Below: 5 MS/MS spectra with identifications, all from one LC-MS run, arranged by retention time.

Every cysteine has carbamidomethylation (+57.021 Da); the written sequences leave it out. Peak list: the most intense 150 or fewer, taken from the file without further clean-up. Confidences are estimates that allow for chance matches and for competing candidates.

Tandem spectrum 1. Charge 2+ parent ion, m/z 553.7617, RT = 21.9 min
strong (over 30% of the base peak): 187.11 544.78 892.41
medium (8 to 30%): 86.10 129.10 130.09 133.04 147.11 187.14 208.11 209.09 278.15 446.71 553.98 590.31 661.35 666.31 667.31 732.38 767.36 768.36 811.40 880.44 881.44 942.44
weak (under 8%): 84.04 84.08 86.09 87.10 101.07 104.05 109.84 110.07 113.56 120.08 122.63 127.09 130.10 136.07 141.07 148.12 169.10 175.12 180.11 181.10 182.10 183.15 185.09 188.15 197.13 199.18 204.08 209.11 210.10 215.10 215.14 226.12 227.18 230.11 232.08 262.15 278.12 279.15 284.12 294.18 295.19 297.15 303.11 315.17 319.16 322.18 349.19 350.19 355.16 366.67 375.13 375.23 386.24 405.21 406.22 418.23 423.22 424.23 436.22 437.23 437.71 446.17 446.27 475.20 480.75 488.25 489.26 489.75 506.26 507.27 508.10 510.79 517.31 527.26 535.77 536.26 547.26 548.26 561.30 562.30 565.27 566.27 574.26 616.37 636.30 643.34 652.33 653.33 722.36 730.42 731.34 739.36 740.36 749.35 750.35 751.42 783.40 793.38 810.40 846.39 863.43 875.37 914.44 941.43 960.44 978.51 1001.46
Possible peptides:
#1 DVCAATAVGDK - 0.99
Modified residues: only the fixed ones; Elemental formula: C44H75N13O18S; Calculated monoisotopic mass: 1105.5074 Da; Explained intensity: 29%
Interpreted peaks: a2 (187.11), y9 (892.41), y8 (732.38), y7 (661.35), y1 (147.11), imm C(cam) (133.04), y1-H2O (129.10), y6 (590.31), y9(2+) (446.71), y1-NH3 (130.09), y3 (319.16), imm K-NH3 (84.08), b2 (215.10), y5 (489.26), y4 (418.23), y9-H2O(2+) (437.71), b3 (375.13), int. CAA (303.11), b4 (446.17), y7-H2O (643.34), y1 M+1 (148.12), y7-H2O(2+) (322.18), int. AATA (315.17), y1-H2O M+1 (130.10)
Looks chimeric with: AGTM(+15.99)NVAALSR, charge 2, m/z 553.79; its peaks: y1 (175.12), b3 (230.11), y3 (375.23), y4 (446.27), y5 (517.31), y6 (616.37), y7 (730.42)

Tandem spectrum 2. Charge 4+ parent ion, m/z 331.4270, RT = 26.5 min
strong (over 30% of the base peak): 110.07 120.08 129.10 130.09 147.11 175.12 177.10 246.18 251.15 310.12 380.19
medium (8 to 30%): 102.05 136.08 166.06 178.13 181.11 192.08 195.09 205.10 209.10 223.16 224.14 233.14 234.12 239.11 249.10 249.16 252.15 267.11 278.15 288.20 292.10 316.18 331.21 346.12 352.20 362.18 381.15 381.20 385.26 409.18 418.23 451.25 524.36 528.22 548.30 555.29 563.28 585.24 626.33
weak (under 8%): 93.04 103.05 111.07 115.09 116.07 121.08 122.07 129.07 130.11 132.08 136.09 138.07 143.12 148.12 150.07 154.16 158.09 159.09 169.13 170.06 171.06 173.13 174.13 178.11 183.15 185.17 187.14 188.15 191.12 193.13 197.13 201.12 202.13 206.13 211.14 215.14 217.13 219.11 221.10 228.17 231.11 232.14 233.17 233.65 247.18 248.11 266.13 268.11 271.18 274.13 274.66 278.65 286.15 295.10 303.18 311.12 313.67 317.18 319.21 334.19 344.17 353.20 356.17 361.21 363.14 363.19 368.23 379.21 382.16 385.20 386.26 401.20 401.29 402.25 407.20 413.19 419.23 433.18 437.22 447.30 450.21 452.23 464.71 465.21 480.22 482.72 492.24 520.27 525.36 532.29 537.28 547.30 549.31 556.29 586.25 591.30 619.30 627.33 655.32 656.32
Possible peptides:
#1 LHELGFAHGDVK - 0.99
Modified residues: none; Elemental formula: C60H91N17O17; Calculated monoisotopic mass: 1321.6779 Da; Explained intensity: 63%
Interpreted peaks: b2 (251.15), imm F (120.08), imm H (110.07), b3 (380.19), int. HGD (310.12), y2 (246.18), y1 (147.11), y1-H2O (129.10), int. GF-CO (177.10), y1-NH3 (130.09), int. AH (209.10), int. AHGD (381.15), y4 (418.23), int. HE (267.11), y5 (555.29), b3-H2O (362.18), a2 (223.16), b3 M+1 (381.20), int. HG (195.09), y6 (626.33), y5(2+) (278.15), int. HGDV (409.18), int. GF (205.10), int. HE-H2O (249.10), a3 (352.20), b2 M+1 (252.15), y3(2+) (181.11), imm E (102.05), int. HE-CO (239.11), y2-H2O (228.17), int. AHG (266.13), y2 M+1 (247.18), imm F M+1 (121.08), y6(2+) (313.67), y3 (361.21), int. GFAH (413.19), int. HGD M+1 (311.12), int. FA-CO (191.12), y6 M+1 (627.33), int. FAH (356.17), y5 M+1 (556.29), int. AHGD M+1 (382.16), y5-H2O (537.28), y1 M+1 (148.12), imm H M+1 (111.07), y1-H2O M+1 (130.11), int. GF-CO M+1 (178.11), int. HELG (437.22), b3-H2O M+1 (363.19), y4 M+1 (419.23), b5-H2O (532.29), y5(2+) M+1 (278.65), y8-NH3(2+) (407.20), int. HE M+1 (268.11), int. FA (219.11), a3 M+1 (353.20)

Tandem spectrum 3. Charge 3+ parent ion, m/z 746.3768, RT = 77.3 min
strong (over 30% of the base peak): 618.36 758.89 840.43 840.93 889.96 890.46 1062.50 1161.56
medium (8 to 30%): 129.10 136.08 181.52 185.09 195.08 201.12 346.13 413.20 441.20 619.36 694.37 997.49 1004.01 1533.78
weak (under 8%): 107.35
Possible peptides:
#1 ETDIVYEQELQRDPFQVK - 0.90
Modified residues: none; Elemental formula: C99H153N25O34; Calculated monoisotopic mass: 2236.1012 Da; Explained intensity: 69%
Interpreted peaks: y13(2+) (840.43), y14(2+) (889.96), y5 (618.36), y13(2+) M+1 (840.93), y12(2+) (758.89), y14(2+) M+1 (890.46), b4-H2O (441.20), y16(2+) (1004.01), b3 (346.13), y11(2+) (694.37), y5 M+1 (619.36), y1-H2O (129.10), imm Y (136.08)

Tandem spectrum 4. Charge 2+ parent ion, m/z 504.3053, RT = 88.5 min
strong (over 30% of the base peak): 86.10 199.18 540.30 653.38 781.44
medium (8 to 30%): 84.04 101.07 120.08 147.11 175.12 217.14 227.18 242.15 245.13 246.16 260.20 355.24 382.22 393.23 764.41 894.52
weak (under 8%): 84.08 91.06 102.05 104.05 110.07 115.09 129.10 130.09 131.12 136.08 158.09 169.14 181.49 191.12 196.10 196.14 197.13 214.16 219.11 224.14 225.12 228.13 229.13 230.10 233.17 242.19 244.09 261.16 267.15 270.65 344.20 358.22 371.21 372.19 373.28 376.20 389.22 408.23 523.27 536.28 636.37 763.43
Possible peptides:
#1 LLQLFFAR - 0.99
Modified residues: none; Elemental formula: C50H78N12O10; Calculated monoisotopic mass: 1006.5964 Da; Explained intensity: 74%
Interpreted peaks: y6 (781.44), imm L/I (86.10), y5 (653.38), y4 (540.30), a2 (199.18), imm F (120.08), imm Q (101.07), y6-NH3 (764.41), y7 (894.52), y3 (393.23), b2 (227.18), int. LQ (242.15), y1 (175.12), b3 (355.24), imm Q-NH3 (84.04), y2 (246.16), y3-NH3 (376.20), int. LQ-CO (214.16), int. QLF (389.22), y4(2+) (270.65), int. LF (261.16), int. LF-CO (233.17), y4-NH3 (523.27), y1-NH3 (158.09), int. LFF (408.23), y2-NH3 (229.13)

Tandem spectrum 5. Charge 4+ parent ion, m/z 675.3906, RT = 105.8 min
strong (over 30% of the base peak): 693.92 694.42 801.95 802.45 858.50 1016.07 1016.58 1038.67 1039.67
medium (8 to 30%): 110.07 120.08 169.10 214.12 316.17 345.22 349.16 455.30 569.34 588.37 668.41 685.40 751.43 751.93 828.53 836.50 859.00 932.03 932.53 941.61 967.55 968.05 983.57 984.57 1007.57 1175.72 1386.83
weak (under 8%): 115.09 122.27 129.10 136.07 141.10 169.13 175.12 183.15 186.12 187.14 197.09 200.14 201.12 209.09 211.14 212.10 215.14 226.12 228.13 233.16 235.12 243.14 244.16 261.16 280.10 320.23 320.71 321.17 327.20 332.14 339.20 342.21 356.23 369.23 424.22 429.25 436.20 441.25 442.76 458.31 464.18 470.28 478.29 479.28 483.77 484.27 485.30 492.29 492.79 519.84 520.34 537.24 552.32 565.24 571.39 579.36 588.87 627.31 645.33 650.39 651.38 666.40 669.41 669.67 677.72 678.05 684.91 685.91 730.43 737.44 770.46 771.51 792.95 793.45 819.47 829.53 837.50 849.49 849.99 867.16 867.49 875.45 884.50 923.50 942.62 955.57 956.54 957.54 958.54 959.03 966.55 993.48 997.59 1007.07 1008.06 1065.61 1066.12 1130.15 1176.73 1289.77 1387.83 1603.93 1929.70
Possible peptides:
#1 VNLNKVPAFLTDPNHPIGSLLLGLR - 0.99
Modified residues: none; Elemental formula: C124H204N34O33; Calculated monoisotopic mass: 2697.5330 Da; Explained intensity: 90%
Interpreted peaks: y10 (1038.67), y13(2+) (693.92), y15(2+) (801.95), y19(2+) M+1 (1016.58), y19(2+) (1016.07), y13(2+) M+1 (694.42), y15(2+) M+1 (802.45), y10 M+1 (1039.67), y16(2+) (858.50), b9 (983.57), b6 (668.41), imm F (120.08), y17(2+) (932.03), y14(2+) (751.43), b2 (214.12), b8 (836.50), y8 (828.53), y17(2+) M+1 (932.53), y13-NH3(2+) (685.40), y16(2+) M+1 (859.00), y11(2+) (588.37), y14(2+) M+1 (751.93), y13 (1386.83), b5 (569.34), int. PNH (349.16), y3 (345.22), int. PA (169.10), int. LNKV (455.30), y11 (1175.72), b9 M+1 (984.57), y18(2+) M+1 (968.05), int. PAF (316.17), y9 (941.61), y18(2+) (967.55), y19-H2O(2+) M+1 (1007.57), imm H (110.07), y11(2+) M+1 (588.87), y10(2+) (519.84), y4 (458.31), y13-NH3(2+) M+1 (685.91), int. PAFLTD (645.33), y19-H2O(2+) (1007.07), y24(3+) M+1 (867.49), b5-NH3 (552.32), y11-H2O(2+) (579.36), y5 (571.39), b6-NH3 (651.38), b6-H2O (650.39), y13 M+1 (1387.83), y16-H2O(2+) (849.49), b9-NH3 (966.55), y20(2+) (1065.61), y11 M+1 (1176.73), b8-NH3 (819.47), int. NL (228.13), y15-NH3(2+) (793.45), int. FL-CO (233.16), y1 (175.12), int. NK (243.14), y24(3+) (867.16), b8 M+1 (837.50), b9(2+) (492.29), y8 M+1 (829.53), y20(2+) M+1 (1066.12), int. NKV (342.21), int. LNK (356.23), a2 (186.12), b6 M+1 (669.41), y16-H2O(2+) M+1 (849.99), y19(3+) (677.72), int. PI-CO (183.15), b2-NH3 (197.09), y7 (771.51), y13-H2O(2+) (684.91), int. PAFL (429.25), y19(3+) M+1 (678.05), y9 M+1 (942.62), int. PA-CO (141.10), y10(2+) M+1 (520.34), b3 (327.20), y15-H2O(2+) (792.95), y18-H2O(2+) (958.54), b4 (441.25), b9-NH3(2+) (483.77), int. NL-CO (200.14), int. LT-CO (187.14), b9(2+) M+1 (492.79), y18-NH3(2+) (959.03), y12 (1289.77), int. FL (261.16), int. SL (201.12), int. PI (211.14), b9-NH3(2+) M+1 (484.27), b4-NH3 (424.22), int. LT (215.14), int. PN (212.10)

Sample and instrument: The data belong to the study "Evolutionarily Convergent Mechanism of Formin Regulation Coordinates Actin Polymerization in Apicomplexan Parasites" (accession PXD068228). Sample species: Toxoplasma gondii ME49. enzyme=trypsin. Instrument | Orbitrap Eclipse.